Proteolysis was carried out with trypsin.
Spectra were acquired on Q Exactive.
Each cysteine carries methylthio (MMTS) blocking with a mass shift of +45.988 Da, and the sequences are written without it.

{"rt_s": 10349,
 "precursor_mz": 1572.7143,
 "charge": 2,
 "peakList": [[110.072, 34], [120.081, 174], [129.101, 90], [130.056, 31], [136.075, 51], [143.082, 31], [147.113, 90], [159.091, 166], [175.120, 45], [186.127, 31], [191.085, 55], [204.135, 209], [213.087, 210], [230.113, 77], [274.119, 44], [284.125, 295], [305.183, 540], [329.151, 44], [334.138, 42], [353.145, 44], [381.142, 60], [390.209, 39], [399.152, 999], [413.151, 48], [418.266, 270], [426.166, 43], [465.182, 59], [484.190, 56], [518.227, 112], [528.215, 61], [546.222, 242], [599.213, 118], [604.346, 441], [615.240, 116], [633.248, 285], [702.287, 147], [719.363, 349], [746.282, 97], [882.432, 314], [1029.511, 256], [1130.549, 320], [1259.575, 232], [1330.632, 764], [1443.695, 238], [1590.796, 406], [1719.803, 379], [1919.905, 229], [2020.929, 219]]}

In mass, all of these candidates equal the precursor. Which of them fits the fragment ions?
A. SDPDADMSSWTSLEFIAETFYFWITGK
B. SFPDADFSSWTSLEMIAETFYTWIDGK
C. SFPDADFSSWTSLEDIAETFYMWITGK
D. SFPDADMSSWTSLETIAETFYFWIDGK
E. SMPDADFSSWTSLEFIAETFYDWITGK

E fits best.

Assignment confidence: 99%
Assignments:
ion	m/z
y1	147.113
y2	204.135
y3	305.183
y4	418.266
y5	604.346
y6	719.363
y7	882.432
y8	1029.511
y9	1130.549
y10	1259.575
y11	1330.632
y12	1443.695
y13	1590.796
y14	1719.803
y16	1919.905
y1-H2O	129.101
b4-H2O	413.151
b5-H2O	484.190
b6-H2O	599.213
b7-H2O	746.282
a2	191.085
int. PD	213.087
int. SW	274.119
int. PDA	284.125
int. ADF	334.138
int. PDAD	399.152
int. FYD	426.166
int. PDADF	546.222
int. PDADFS	633.248
imm F	120.081
imm Y	136.075
imm W	159.091